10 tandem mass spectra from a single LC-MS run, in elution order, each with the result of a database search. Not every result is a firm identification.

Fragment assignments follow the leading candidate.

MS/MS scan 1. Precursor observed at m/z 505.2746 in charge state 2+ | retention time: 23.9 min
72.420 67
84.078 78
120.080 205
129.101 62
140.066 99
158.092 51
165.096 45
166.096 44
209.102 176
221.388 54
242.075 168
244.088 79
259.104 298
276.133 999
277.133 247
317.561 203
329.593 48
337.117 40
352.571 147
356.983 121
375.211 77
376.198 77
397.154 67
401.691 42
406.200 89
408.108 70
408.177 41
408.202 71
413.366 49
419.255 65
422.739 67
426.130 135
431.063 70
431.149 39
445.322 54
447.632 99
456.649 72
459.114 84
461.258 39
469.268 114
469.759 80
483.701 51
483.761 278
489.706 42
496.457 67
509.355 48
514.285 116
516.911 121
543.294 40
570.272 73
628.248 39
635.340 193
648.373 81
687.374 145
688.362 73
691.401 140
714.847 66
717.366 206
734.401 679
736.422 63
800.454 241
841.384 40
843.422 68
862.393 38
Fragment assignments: no assignments
Top hit: unassigned

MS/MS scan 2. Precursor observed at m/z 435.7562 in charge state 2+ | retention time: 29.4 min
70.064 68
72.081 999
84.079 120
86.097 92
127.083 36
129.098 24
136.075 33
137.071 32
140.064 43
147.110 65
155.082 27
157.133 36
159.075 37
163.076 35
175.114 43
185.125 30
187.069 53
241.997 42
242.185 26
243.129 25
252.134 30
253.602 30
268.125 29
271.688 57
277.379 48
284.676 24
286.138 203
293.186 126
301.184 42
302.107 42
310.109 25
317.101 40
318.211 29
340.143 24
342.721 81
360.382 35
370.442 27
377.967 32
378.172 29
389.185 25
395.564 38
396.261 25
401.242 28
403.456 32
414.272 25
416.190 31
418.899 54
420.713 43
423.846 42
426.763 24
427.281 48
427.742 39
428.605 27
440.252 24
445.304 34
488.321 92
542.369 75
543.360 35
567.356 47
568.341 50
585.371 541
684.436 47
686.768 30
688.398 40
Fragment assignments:
- 147.110: y1+ +K
- 318.211: y2+ +K[Carbamyl]
- 488.321: y4+ +GL
- 585.371: y5+ +P
- 293.186: y5++
- 684.436: y6+ +V
- 342.721: y6++
- 187.069: b2+ +AD
- 286.138: b3+ +V
- 301.184: y2-NH3+
- 414.272: y3-NH3+
- 568.341: y5-NH3+
- 284.676: y5-NH3++
- 268.125: b3-H2O+
- 159.075: a2+
- 155.082: PG internal
- 70.064: imm P
- 72.081: imm V
- 84.079: imm K-NH3
- 86.097: imm L/I
Top hit: ADVPGLK[Carbamyl]K
Confidence: 85%
Alternatives: none found
Calculated mass: 869.4971 Da | Explained intensity: 64% | Stretches of unproven order: A1-D2, G5-L6

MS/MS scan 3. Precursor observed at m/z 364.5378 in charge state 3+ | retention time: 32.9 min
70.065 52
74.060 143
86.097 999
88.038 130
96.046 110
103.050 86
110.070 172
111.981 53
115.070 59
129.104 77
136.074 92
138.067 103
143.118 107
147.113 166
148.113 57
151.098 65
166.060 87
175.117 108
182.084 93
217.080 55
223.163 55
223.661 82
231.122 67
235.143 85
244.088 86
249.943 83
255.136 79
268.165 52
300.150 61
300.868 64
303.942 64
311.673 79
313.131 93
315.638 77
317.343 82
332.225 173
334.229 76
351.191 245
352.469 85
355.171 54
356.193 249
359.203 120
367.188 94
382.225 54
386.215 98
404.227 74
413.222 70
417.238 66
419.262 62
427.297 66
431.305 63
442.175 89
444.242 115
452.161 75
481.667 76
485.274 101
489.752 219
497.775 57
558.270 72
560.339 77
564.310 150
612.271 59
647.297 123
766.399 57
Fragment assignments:
- 147.113: y1+ +K
- 74.060: y1++
- 332.225: y3+ +GK
- 223.163: y4++ +I
- 560.339: y5+ +D
- 497.775: y9++
- 268.165: b3+ +PGL
- 647.297: b6+ +YTD
- 413.222: b4-H2O+
- 70.065: imm P
- 86.097: imm L/I
- 88.038: imm D
- 136.074: imm Y
Top hit: PGLYTDIGKK
Confidence: 90%
Alternatives: none found
Calculated mass: 1090.6023 Da | Explained intensity: 32% | Stretches of unproven order: G2-L3, Y4-T5, G8-K9

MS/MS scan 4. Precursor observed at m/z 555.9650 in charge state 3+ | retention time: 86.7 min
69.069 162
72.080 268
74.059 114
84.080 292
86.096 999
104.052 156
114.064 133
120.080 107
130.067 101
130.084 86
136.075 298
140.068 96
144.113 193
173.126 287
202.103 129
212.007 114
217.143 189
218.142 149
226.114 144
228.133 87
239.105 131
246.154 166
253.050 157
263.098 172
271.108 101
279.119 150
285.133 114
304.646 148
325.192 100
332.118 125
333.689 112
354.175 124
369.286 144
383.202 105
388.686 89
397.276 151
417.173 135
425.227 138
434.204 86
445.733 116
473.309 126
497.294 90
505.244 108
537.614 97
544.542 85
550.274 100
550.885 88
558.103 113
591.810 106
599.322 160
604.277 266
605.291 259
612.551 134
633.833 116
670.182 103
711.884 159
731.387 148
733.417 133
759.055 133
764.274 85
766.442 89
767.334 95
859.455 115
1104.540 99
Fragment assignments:
- 74.059: y1++ +K
- 473.309: y5+
- 731.387: y7+ +EE
- 859.455: y8+ +Q
- 130.084: y1-NH3+
- 228.133: IGG internal
- 434.204: FDK[Carbamyl] internal
- 72.080: imm V
- 84.080: imm K-NH3
- 86.096: imm L/I
- 120.080: imm F
Top hit: FFDK[Carbamyl]ILQEEIGGVK
Confidence: 30%
Alternatives: [Carbamyl]-FFDKILQEEIGGVK - 10%

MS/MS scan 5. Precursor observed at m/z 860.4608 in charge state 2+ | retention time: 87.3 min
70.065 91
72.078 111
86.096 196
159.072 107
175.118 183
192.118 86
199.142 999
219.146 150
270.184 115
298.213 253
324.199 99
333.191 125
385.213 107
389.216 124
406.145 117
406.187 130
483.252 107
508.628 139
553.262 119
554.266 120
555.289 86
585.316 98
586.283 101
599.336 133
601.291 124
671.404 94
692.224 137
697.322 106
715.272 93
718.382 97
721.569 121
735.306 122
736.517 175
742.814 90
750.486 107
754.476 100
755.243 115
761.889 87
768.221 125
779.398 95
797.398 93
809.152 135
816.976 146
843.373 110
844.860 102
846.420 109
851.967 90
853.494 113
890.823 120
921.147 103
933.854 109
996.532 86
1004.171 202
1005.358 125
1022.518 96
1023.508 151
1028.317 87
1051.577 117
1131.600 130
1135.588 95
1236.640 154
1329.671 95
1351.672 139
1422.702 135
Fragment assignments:
- 406.187: y4+
- 553.262: y5+ +F
- 1022.518: y9+
- 1135.588: y10+ +L
- 1236.640: y11+ +T
- 1351.672: y12+ +D
- 1422.702: y13+ +A
- 199.142: b2+ +VV
- 298.213: b3+ +V
- 585.316: b6+ +ADT
- 1051.577: b10-NH3+
- 72.078: imm V
- 86.096: imm L/I
Top hit: VVVADTLQEIVFN[Deamidated]SGK
Confidence: 90%
Alternatives: none found
Calculated mass: 1718.9091 Da | Explained intensity: 31% | Stretches of unproven order: Q8-V11, N13-K16

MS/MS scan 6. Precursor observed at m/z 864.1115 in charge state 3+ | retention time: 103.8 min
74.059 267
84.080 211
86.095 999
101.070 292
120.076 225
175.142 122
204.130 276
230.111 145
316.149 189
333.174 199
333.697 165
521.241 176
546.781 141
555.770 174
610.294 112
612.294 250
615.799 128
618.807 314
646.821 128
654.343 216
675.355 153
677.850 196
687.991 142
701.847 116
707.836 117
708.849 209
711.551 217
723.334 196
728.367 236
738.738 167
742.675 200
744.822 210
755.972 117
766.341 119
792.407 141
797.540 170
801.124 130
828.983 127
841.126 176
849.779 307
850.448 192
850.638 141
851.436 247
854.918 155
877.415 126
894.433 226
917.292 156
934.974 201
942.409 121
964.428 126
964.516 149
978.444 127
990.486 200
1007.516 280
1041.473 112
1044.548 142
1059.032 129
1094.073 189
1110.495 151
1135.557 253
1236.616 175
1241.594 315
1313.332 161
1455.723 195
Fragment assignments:
- 74.059: y1++ +K
- 333.174: y3+ +EG
- 723.334: y7+
- 894.433: y8+ +K[Carbamyl]
- 1007.516: y9+ +I
- 1135.557: y10+ +Q
- 1236.616: y11+ +T
- 618.807: y11++
- 675.355: y12++ +L
- 1041.473: b9+
- 521.241: b9++
- 1241.594: b11+ +SL
- 677.850: b12++ +L
- 1455.723: b13+ +T
- 728.367: b13++
- 792.407: b14++ +Q
- 877.415: y8-NH3+
- 990.486: y9-NH3+
- 610.294: y11-NH3++
- 1110.495: b10-H2O+
- 612.294: b11-H2O++
- 316.149: a3+
- 230.111: TQ internal
- 84.080: imm K-NH3
- 86.095: imm L/I
- 101.070: imm Q
Top hit: DDLRLPTDDSLLTQIK[Carbamyl]DGFAEGK
Confidence: 35%
Alternatives: none found

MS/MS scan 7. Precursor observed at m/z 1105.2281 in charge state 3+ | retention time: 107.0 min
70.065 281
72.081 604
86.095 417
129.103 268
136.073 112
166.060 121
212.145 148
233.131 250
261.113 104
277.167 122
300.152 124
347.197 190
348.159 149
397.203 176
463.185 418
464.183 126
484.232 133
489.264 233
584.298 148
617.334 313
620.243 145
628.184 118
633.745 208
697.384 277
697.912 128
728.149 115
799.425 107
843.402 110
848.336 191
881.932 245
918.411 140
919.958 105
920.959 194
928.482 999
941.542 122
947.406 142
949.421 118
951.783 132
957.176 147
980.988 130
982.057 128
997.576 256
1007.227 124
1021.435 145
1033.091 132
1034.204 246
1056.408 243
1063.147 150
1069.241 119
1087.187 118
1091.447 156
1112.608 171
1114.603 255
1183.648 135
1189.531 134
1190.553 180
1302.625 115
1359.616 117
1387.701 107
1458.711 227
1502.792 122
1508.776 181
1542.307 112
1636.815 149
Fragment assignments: no assignments
Top hit: no reliable match

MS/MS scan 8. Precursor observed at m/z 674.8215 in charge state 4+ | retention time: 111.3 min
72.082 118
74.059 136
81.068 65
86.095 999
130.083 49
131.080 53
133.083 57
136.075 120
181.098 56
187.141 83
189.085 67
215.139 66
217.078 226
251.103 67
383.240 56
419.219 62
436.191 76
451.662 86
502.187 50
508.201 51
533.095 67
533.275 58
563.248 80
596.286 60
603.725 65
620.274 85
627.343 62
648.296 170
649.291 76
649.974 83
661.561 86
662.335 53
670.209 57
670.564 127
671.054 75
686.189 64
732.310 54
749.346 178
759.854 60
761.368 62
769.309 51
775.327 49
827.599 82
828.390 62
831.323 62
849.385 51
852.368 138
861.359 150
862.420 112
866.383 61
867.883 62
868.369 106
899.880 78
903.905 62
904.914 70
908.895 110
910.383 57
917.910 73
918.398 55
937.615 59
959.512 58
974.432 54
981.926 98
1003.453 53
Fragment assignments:
- 74.059: y1++ +K
- 419.219: y4+ +GNT
- 533.275: y5+ +N
- 648.296: y6+ +D
- 749.346: y7+ +T
- 862.420: y8+ +L
- 759.854: y14++
- 867.883: y16++ +SE
- 981.926: y18++ +DI
- 217.078: b2+ +TD
- 508.201: b4+ +YQ
- 849.385: b7+ +LID
- 732.310: y7-NH3+
- 189.085: a2+
- 670.564: prec-NH3++++
- 215.139: LT internal
- 72.082: imm V
- 86.095: imm L/I
- 136.075: imm Y
Top hit: TDYQLIDISEDGFVSLLTDNGNTK + a potassium ion in place of a proton (+37.956 Da) (site open)
Confidence: 90%
Alternatives: none found

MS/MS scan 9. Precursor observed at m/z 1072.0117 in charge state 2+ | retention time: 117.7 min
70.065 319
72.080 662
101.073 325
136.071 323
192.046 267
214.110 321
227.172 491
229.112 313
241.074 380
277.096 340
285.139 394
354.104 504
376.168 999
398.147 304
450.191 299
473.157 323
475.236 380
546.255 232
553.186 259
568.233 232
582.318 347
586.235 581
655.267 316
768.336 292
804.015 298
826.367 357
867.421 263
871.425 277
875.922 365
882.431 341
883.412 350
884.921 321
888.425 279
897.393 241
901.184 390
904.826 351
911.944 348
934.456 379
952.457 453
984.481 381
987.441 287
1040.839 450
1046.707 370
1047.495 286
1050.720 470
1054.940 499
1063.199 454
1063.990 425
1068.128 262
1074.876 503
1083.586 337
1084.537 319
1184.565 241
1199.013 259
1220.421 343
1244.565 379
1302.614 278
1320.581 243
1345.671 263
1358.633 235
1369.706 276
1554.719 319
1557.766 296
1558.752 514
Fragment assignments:
- 277.096: y2+ +EE
- 376.168: y3+ +V
- 475.236: y4+ +V
- 952.457: y8+
- 1244.565: y10+ +EY
- 1557.766: y13+ +SLI
- 473.157: b4+
- 586.235: b5+ +L
- 1554.719: b13+
- 934.456: y8-H2O+
- 568.233: b5-H2O+
- 655.267: b6-H2O+
- 768.336: b7-H2O+
- 882.431: b8-NH3+
- 72.080: imm V
Top hit: EDNNLSLIEYELVNVVEE with a sodium ion in place of a proton (+21.982 Da) (unlocalised)
Confidence: 40%
Alternatives: none found

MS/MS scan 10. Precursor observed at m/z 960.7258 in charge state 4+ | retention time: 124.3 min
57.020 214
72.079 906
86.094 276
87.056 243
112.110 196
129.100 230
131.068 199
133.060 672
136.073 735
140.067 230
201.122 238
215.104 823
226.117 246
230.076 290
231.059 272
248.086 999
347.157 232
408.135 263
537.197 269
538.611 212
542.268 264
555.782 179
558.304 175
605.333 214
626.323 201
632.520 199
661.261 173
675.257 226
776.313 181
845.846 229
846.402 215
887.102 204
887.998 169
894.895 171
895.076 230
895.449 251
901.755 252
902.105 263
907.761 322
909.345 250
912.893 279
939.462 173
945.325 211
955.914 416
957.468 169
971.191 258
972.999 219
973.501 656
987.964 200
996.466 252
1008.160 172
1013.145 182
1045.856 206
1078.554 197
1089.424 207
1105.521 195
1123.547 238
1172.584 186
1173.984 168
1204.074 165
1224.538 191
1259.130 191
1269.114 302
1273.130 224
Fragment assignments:
- 133.060: y1+ +N
- 248.086: y2+ +D
- 347.157: y3+ +V
- 939.462: b10+
- 1123.547: b23++
- 230.076: y2-H2O+
- 231.059: y2-NH3+
- 72.079: imm V
- 86.094: imm L/I
- 87.056: imm N
- 136.073: imm Y
Top hit: SDVPQGGLANVAATVMNLHGLEAPSNYETTLIEVVDN with an M+1 precursor
Confidence: 25%
Alternatives: SDVPQGGLANVAATVMN[Deamidated]LHGLEAPSNYETTLIEVVDN - 10%; SDVPQGGLANVAATVMNLHGLEAPSN[Deamidated]YETTLIEVVDN - 10%

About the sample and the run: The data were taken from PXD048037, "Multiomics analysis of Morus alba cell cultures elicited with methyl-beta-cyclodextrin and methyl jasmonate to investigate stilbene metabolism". The sample was prepared from Morus alba. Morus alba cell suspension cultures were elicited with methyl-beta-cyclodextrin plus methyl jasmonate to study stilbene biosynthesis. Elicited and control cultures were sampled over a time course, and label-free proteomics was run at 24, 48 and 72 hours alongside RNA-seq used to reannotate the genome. Sample conditions: material: suspension culture cells; extract: total protein, phenol extraction, tryptic digest. Proteins were cut into peptides with trypsin. Instrument: 6550 iFunnel Q-TOF LC/MS (fragmentation by CID).